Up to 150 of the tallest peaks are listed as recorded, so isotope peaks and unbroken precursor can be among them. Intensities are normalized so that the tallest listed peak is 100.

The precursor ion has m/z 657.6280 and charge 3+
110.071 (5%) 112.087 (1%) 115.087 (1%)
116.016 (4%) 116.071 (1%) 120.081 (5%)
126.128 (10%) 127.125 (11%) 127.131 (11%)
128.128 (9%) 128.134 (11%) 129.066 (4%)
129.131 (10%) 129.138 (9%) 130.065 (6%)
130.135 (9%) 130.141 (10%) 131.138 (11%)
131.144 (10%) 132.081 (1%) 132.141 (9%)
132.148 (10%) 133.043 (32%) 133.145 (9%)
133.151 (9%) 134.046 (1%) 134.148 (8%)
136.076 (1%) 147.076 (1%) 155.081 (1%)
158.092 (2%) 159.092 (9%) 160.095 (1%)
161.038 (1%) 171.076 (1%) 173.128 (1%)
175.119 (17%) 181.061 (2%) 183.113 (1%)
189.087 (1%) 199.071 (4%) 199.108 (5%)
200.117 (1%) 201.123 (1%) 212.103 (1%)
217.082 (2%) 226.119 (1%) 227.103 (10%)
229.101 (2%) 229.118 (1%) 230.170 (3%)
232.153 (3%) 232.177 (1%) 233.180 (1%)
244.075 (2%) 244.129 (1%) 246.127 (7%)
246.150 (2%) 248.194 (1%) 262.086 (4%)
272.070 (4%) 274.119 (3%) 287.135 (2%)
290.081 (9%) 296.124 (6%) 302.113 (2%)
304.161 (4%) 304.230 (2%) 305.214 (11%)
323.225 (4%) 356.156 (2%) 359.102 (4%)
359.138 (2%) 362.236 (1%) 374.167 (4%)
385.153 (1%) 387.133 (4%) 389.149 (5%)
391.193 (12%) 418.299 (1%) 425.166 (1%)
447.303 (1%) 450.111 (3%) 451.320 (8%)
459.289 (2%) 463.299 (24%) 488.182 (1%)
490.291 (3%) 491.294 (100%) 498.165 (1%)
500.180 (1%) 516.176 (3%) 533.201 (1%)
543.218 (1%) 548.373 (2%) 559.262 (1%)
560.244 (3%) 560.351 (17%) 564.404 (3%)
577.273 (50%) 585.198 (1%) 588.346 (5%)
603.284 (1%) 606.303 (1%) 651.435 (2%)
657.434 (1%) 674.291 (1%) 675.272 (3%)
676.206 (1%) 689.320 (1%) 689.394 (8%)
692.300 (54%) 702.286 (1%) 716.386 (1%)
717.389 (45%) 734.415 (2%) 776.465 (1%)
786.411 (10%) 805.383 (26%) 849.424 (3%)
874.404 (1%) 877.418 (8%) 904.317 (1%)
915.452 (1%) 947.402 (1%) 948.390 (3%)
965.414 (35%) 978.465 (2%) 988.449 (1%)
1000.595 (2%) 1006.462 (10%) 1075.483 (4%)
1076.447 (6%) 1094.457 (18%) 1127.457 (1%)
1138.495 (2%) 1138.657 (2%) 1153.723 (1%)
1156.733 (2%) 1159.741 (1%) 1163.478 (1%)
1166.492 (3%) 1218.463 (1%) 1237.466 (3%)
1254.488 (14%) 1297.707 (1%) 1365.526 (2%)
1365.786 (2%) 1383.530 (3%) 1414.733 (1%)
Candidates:
  [+304.2071]-WPEC[+57.0215]EC[+57.0215]IDWSER (99%)
PTMs: a TMTpro tag on the N-terminus, carbamidomethylation on C4 and carbamidomethylation on C6; Theoretical neutral mass: 1969.8623 Da; Error: -0.1 ppm; Intensity explained: 84%; Taxon: Rattus norvegicus; Order not fixed by the main ion series: none
Peak labels:
- immonium R-NH3, 112.087
- tag reporter, 126.128
- tag reporter, 127.125
- tag reporter, 127.131
- tag reporter, 128.128
- tag reporter, 128.134
- tag reporter, 129.131
- tag reporter, 129.138
- tag reporter, 130.135
- tag reporter, 130.141
- tag reporter, 131.138
- tag reporter, 131.144
- tag reporter, 132.141
- tag reporter, 132.148
- immonium C(cam), 133.043
- tag reporter, 133.145
- tag reporter, 133.151
- immonium C(cam) M+1, 134.046
- tag reporter, 134.148
- y1-NH3+, 158.092
- immonium W, 159.092
- immonium W M+1, 160.095
- y1+, 175.119
- internal SE-CO, 189.087
- internal SE-H2O, 199.071
- internal PE-CO, 199.108
- internal ID-CO, 201.123
- internal SE, 217.082
- internal PE, 227.103
- internal ID, 229.118
- internal C[+57.0215]I-CO, 246.127
- internal EC[+57.0215]-CO, 262.086
- internal EC[+57.0215]-H2O, 272.070
- internal C[+57.0215]I, 274.119
- y2-NH3+, 287.135
- internal EC[+57.0215], 290.081
- internal DW, 302.113
- y2+, 304.161
- whole tag, 305.214
- y3-NH3+, 374.167
- internal PEC[+57.0215], 387.133
- internal C[+57.0215]ID, 389.149
- y3+, 391.193
- internal C[+57.0215]EC[+57.0215], 450.111
- a1+, 463.299
- b1+, 491.294
- internal PEC[+57.0215]E, 516.176
- y4-H2O+, 559.262
- y4-NH3+, 560.244
- a2+, 560.351
- y4+, 577.273
- b2+, 588.346
- y5-H2O+, 674.291
- y5-NH3+, 675.272
- internal PEC[+57.0215]EC[+57.0215], 676.206
- a3+, 689.394
- y5+, 692.300
- b3+, 717.389
- y6+, 805.383
- a4+, 849.424
- b4+, 877.418
- y7-H2O+, 947.402
- y7-NH3+, 948.390
- y7+, 965.414
- a5+, 978.465
- b5-H2O+, 988.449
- b5+, 1006.462
- y8-H2O+, 1076.447
- y8+, 1094.457
- a6+, 1138.495
- b6+, 1166.492
- y9-NH3+, 1237.466
- y9+, 1254.488
- y10-H2O+, 1365.526
- y10+, 1383.530

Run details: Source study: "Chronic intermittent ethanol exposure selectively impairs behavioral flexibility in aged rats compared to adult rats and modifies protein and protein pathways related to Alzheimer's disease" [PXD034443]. Biological source: Rattus norvegicus. Experimental condition: material: hippocampus; time: young adult (8 weeks old at start); tmt mix: ethanol gavage and water gavage rats; fraction: 15. Proteins were digested with trypsin. MS/MS acquired on Q Exactive HF.